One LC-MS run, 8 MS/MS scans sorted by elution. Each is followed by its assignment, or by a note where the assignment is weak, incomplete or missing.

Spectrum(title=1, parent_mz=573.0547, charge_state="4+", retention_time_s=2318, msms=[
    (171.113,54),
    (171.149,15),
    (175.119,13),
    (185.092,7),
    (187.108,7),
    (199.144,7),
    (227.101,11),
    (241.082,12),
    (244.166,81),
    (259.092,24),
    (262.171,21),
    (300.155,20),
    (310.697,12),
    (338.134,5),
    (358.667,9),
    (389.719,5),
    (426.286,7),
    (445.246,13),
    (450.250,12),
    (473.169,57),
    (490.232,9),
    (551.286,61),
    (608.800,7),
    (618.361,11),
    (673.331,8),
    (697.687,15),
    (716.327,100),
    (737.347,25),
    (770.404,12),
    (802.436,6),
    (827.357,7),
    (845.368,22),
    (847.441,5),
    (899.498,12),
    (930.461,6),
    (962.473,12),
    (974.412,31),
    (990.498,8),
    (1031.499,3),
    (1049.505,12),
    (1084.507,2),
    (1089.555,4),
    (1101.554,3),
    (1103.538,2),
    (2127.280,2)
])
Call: VVARPPPVGAEDPDVTASAERR, 90%
Elemental formula: C97H161N31O33; Calculated monoisotopic mass: 2288.1873 Da; Mass error: +1.0 ppm; Matched intensity: 26%; Bond coverage: 9 of 21; Organism: Mus musculus; Residues the ladder does not order: A3-R4, P7-V8, G9-E11, P13-D14, V15-R21
Interpreted peaks: 171.149 [a2], 175.119 [y1], 199.144 [b2], 262.171 [b5^2+], 310.697 [b6^2+], 426.286 [b4], 445.246 [y8^2+], 551.286 [y10^2+], 608.800 [y11^2+], 697.687 [y20^3+], 737.347 [y14^2+], 1101.554 [y10]
Another precursor seems to contribute: GLEEPEMDPK [z=2] - 171.113 [b2], 244.166 [y2], 300.155 [b3], 490.232 [y4], 716.327 [y6], 845.368 [y7], 974.412 [y8]

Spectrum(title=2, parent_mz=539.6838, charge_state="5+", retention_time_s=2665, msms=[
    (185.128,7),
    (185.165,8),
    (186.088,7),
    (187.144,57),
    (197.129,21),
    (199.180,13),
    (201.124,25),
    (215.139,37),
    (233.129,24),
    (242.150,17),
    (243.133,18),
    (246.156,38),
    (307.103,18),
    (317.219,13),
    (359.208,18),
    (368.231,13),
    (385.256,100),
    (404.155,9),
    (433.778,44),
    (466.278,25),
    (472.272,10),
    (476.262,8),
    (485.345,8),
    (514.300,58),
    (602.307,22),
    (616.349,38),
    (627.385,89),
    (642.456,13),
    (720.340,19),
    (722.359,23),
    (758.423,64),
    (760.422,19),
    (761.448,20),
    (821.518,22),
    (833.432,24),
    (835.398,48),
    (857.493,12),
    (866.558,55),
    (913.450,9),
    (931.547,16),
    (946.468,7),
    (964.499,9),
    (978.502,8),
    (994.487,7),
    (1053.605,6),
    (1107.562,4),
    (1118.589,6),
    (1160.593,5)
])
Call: GSSGSSSKPAGADSTHKVPVVMLEPIR, 60%
Interpreted peaks: 368.231 [y3-17], 385.256 [y3], 466.278 [int(THKV)], 514.300 [y4], 627.385 [y5], 758.423 [y6], 857.493 [y7], 1053.605 [y9]

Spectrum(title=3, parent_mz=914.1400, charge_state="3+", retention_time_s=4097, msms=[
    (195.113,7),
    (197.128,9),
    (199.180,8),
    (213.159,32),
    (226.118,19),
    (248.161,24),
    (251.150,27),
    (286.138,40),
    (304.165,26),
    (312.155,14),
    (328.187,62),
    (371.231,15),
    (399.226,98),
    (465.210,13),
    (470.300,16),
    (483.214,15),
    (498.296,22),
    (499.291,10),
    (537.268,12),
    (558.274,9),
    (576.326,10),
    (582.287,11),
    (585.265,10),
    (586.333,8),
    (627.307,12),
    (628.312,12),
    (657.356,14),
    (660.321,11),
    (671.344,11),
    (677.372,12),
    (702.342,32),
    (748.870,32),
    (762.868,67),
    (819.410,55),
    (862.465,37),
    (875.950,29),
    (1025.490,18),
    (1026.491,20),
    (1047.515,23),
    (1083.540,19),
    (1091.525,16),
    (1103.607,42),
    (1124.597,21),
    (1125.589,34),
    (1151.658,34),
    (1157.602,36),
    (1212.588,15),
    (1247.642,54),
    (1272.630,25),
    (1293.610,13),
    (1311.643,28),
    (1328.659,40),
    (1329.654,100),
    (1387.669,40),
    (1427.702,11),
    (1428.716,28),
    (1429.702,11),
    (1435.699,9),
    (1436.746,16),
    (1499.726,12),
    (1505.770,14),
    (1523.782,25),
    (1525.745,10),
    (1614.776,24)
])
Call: STLDVADRTELADHLIQSAGAASAVTK, 90%
Elemental formula: C115H194N34O43; Calculated monoisotopic mass: 2739.4039 Da; Mass error: -2.1 ppm; Matched intensity: 36%; Bond coverage: 9 of 26; Organism: Mus musculus; Residues the ladder does not order: S1-A12, S18-G20, A22-V25, T26-K27
Interpreted peaks: 248.161 [y2], 286.138 [int(DVA)], 328.187 [int(LDV)], 399.226 [int(LDVA)], 576.326 [y6], 628.312 [b12-17^2+], 677.372 [y14^2+], 762.868 [b14^2+], 819.410 [b15^2+], 862.465 [y10], 875.950 [b16^2+], 1047.515 [b20^2+], 1103.607 [y12], 1272.630 [b12], 1387.669 [b13]

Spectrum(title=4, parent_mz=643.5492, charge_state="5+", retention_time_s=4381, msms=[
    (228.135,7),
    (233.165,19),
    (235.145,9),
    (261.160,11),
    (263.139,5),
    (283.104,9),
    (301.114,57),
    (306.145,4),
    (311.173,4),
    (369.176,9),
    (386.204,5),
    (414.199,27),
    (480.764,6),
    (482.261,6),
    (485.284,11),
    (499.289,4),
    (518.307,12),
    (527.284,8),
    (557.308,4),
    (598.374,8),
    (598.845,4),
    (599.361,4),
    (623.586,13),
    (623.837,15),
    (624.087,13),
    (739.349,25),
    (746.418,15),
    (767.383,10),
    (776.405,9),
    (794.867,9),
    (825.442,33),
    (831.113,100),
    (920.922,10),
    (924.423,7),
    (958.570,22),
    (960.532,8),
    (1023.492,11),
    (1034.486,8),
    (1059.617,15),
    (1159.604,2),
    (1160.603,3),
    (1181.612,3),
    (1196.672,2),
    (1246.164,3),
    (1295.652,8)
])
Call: DGQILPVPNVVVRDVACGANHTLVLDSQKR, 90%
Elemental formula: C138H233N43O43S; Calculated monoisotopic mass: 3212.7088 Da; Mass error: +0.2 ppm; Matched intensity: 50%; Bond coverage: 9 of 29; Organism: Mus musculus; Residues the ladder does not order: D1-Q3, P6-V7, P8-N20, L23-V24, L25-D26, S27-R30
Interpreted peaks: 283.104 [b3-18], 301.114 [b3], 311.173 [int(VPN)], 386.204 [a4], 414.199 [b4], 499.289 [a5], 518.307 [y4], 527.284 [b5], 598.845 [y10^2+], 746.418 [y6], 831.113 [y23^3+], 958.570 [y8], 1059.617 [y9], 1196.672 [y10], 1246.164 [y23^2+]

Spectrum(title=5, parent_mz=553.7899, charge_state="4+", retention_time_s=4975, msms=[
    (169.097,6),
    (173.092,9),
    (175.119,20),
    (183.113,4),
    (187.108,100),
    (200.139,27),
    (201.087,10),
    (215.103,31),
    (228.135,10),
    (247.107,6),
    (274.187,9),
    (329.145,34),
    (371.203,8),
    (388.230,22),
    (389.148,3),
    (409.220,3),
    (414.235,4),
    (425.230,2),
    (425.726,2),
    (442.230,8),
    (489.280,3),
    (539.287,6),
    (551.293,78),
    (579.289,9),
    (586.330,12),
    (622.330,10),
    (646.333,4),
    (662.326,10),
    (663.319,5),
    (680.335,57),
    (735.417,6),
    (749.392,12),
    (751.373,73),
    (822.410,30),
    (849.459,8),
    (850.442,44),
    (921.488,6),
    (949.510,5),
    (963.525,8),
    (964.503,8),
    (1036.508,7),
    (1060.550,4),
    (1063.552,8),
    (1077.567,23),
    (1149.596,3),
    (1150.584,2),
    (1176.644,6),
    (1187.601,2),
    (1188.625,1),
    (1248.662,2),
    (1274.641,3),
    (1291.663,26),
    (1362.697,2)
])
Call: DVNITGLHNVLDVAAEYNVR, 99%
Elemental formula: C96H154N28O32; Calculated monoisotopic mass: 2211.1284 Da; Mass error: +0.9 ppm; Matched intensity: 81%; Bond coverage: 15 of 19; Organism: Mus musculus; Residues the ladder does not order: D1-V2, T5-H8
Interpreted peaks: 173.092 [int(AE-28)], 175.119 [y1], 187.108 [a2], 200.139 [int(NI-28)], 201.087 [int(AE)], 215.103 [b2], 228.135 [int(NI)], 274.187 [y2], 329.145 [b3], 371.203 [y3-17], 388.230 [y3], 409.220 [int(TGLH)], 414.235 [a4], 425.726 [b8^2+], 442.230 [b4], 551.293 [y4], 646.333 [b12^2+], 662.326 [y5-18], 680.335 [y5], 751.373 [y6], 822.410 [y7], 850.442 [b8], 1036.508 [y9], 1063.552 [b10], 1149.596 [y10], 1176.644 [b11], 1248.662 [y11], 1274.641 [b12-17], 1291.663 [b12], 1362.697 [y12]

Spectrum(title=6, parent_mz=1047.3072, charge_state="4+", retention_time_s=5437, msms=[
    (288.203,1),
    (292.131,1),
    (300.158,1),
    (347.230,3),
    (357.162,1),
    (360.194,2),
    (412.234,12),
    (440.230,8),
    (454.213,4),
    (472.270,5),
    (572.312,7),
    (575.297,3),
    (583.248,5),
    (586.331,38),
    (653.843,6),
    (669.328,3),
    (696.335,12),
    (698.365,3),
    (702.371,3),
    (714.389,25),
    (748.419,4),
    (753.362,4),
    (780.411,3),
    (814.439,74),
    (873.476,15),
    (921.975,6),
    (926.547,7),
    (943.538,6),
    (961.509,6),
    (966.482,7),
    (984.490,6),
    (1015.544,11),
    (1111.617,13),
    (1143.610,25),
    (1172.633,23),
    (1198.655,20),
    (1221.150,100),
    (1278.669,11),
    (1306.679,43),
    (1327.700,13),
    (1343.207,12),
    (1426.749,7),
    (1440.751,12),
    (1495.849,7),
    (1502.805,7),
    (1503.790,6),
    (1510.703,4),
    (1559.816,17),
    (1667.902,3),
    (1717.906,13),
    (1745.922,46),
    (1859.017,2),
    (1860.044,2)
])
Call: AEPIRTTVFQYPVGWPPMQELPPSLRAPPPGGWSVLSK, 90%
Elemental formula: C196H297N49O51S; Calculated monoisotopic mass: 4185.1874 Da; Mass error: +2.9 ppm; Matched intensity: 66%; Bond coverage: 11 of 37; Organism: Mus musculus; Residues the ladder does not order: A1-F9, P17-E20, P22-V35, L36-K38
Interpreted peaks: 292.131 [int(QY)], 347.230 [y3], 440.230 [int(PVGW)], 454.213 [int(PPMQ)], 572.312 [b10^2+], 653.843 [b11^2+], 696.335 [int(PPMQEL)], 702.371 [b12^2+], 780.411 [b14^2+], 814.439 [y23^3+], 873.476 [y17^2+], 921.975 [b16^2+], 961.509 [b17-18^2+], 1015.544 [b9], 1143.610 [b10], 1172.633 [y22^2+], 1221.150 [y23^2+], 1306.679 [b11], 1440.751 [y27^2+], 1502.805 [b13], 1559.816 [b14], 1717.906 [a15], 1745.922 [b15], 1859.017 [y18]

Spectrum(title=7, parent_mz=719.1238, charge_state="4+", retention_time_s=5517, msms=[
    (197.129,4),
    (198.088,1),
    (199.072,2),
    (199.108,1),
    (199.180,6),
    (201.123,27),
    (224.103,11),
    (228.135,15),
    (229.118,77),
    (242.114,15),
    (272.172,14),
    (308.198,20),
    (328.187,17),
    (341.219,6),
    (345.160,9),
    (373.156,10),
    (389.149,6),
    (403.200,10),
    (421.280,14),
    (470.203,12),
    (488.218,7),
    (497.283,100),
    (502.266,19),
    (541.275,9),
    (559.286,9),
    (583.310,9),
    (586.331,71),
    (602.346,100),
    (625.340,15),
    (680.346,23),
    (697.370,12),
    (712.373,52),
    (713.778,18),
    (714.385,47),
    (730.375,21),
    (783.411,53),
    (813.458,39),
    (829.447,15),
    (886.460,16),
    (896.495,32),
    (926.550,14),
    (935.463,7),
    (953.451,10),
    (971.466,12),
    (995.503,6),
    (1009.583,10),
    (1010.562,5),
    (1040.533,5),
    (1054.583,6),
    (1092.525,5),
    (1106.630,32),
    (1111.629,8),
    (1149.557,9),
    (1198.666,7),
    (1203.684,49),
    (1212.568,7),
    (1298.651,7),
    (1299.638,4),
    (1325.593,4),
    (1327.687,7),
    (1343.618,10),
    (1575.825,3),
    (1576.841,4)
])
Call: VEVPGTFVGPPSMPSGMPPLLASQPQPR, 99%
Elemental formula: C129H205N33O37S2; Calculated monoisotopic mass: 2872.4616 Da; Mass error: +1.6 ppm; Matched intensity: 66%; Bond coverage: 16 of 27; Organism: Mus musculus; Residues the ladder does not order: V1-E2, P4-T6, P10-M13, P14-M17, P25-Q26, P27-R28
Interpreted peaks: 197.129 [int(VP)], 201.123 [a2], 224.103 [int(PSG-18)], 229.118 [b2], 242.114 [int(PSG)], 272.172 [y2], 308.198 [int(PPL)], 328.187 [b3], 373.156 [int(MPSG)], 403.200 [int(PGTF)], 421.280 [int(PPLL)], 470.203 [int(PSGMP)], 497.283 [y4], 502.266 [int(PGTFV)], 559.286 [int(PGTFVG)], 583.310 [b6], 602.346 [y11^2+], 625.340 [y5], 712.373 [y6], 730.375 [b7], 783.411 [y7], 829.447 [b8], 886.460 [b9], 896.495 [y8], 1009.583 [y9], 1106.630 [y10], 1203.684 [y11], 1298.651 [b13], 1575.825 [y15], 1576.841 [y15 isotope]

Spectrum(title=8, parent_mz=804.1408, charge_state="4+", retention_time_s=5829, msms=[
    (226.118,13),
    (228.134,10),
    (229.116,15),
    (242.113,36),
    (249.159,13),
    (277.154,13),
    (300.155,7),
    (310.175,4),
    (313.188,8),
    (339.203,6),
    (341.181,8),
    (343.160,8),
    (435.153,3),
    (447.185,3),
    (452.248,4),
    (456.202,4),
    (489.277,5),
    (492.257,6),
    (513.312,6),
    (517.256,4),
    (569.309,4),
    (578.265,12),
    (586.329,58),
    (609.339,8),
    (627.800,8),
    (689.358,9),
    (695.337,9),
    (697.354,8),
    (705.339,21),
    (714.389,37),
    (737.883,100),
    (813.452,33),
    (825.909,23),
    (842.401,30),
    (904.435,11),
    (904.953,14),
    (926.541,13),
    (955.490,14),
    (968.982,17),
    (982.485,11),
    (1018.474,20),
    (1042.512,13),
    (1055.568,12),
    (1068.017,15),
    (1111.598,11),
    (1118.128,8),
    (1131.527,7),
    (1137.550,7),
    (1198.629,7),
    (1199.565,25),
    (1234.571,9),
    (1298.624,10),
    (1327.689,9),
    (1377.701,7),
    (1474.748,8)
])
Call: [Acetyl]-AAGVDFGDLELFEAFDPPEESTPKPVHTR, 90%
Elemental formula: C145H213N35O48; Calculated monoisotopic mass: 3212.5302 Da; Mass error: +1.2 ppm; Matched intensity: 33%; Bond coverage: 9 of 28; Organism: Mus musculus; Residues the ladder does not order: A1-G3, F6-L11, A14-D16, P18-K24, P25-R29
Interpreted peaks: 228.134 [int(AGV)], 242.113 [b3], 313.188 [a4], 341.181 [b4], 343.160 [int(AGVD)], 456.202 [b5], 492.257 [y13^3+], 609.339 [y5], 689.358 [y12^2+], 695.337 [y18^3+], 737.883 [y13^2+], 904.435 [y16^2+], 968.982 [y17^2+], 1042.512 [y18^2+], 1377.701 [y12], 1474.748 [y13]

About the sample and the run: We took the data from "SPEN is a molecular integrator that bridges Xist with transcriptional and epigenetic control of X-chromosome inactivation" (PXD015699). Sample source (organism): Mus musculus. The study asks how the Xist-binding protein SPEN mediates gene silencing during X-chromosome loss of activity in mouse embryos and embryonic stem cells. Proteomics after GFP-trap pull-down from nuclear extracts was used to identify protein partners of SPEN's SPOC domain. Recorded for this sample: material: nuclear extract; extract: GFP-trap immunoprecipitate. The enzyme used for digestion was trypsin. Acquisition details: instrument Q Exactive HF-X, fragmentation HCD.